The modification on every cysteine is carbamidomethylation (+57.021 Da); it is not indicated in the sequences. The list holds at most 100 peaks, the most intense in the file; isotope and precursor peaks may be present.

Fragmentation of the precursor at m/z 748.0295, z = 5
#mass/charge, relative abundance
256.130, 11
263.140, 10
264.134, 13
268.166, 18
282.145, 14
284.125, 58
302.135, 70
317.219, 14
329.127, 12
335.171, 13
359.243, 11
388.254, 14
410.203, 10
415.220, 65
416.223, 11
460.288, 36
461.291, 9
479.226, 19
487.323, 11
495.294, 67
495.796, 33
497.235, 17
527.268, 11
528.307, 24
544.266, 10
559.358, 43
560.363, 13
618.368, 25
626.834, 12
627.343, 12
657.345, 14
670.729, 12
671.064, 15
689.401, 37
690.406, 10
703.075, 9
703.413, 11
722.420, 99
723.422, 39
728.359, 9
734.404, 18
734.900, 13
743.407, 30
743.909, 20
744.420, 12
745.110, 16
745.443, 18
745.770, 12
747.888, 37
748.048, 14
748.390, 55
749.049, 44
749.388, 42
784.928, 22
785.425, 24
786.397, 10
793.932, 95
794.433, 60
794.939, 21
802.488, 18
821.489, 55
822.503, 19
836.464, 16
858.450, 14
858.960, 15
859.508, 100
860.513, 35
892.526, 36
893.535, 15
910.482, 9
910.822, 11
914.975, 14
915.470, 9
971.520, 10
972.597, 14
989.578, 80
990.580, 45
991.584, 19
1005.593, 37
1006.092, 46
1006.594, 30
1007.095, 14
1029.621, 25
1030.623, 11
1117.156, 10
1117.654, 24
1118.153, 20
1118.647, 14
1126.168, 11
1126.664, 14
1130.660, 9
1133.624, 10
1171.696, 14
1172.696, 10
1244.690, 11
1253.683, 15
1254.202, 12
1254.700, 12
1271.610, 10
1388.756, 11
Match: QLPACVVALKPLGHKPPLFLAPPSAGSPAVYVTLAR, 0.90
Mods: only the fixed ones | Elemental formula: C175H283N45O43S | Explained intensity: 37% | Backbone bonds with an ion: 10 of 35 | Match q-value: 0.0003 | Source protein: Non-ribosomal peptide synthetase (MXAN_4296, Q1D4F2) | Protein positions: 1131-1166 | Organism: Myxococcus xanthus | Observed mass: 3735.111 Da | Residues the ladder does not order: Q1-A21, P23-A25, G26-S27, L34-R36
Fragment assignments:
  359.24 y3
  460.29 y4
  559.36 y5
  722.42 y6
  821.49 y7
  892.53 y8
  989.58 y9
  495.29 y9++
  1133.62 y11
  1388.76 y14
  743.41 y15++
  1126.17 b21++
  1117.16 b21-H2O++
  1117.65 b21-NH3++
  744.42 p-H2O^5
  256.13 PSA internal
  264.13 PPS-H2O internal
  268.17 PLG internal
  282.15 PPS internal
  329.13 PAC internal
  410.20 PPSAG internal
  497.24 PPSAGS internal
  527.27 PACVV internal
  461.29 y4 isotope
  495.80 y9++ isotope
  560.36 y5 isotope
  723.42 y6 isotope
  743.91 y15++ isotope
  893.54 y8 isotope
  990.58 y9 isotope
  991.58 y9 2nd isotope
  1118.15 b21-NH3++ isotope
  1118.65 b21-NH3++ 2nd isotope
  1126.66 b21++ isotope
Looks chimeric with: DSVIIEPTSGNTGIGLAMVAAVK (3+), giving b3 302.14, y3 317.22, y4 388.25, b4 415.22, y5 487.32, b5 528.31, y6 618.37, b6 657.35, y7 689.40, y8 802.49, y9 859.51, y10 972.60, y11 1029.62, y12 1130.66, b13 1271.61

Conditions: Organism(s): Myxococcus xanthus DK 1622. Recorded for this sample: strain: DK1622 derivative. For digestion, trypsin was used. What were the spectra measured on? Q Exactive.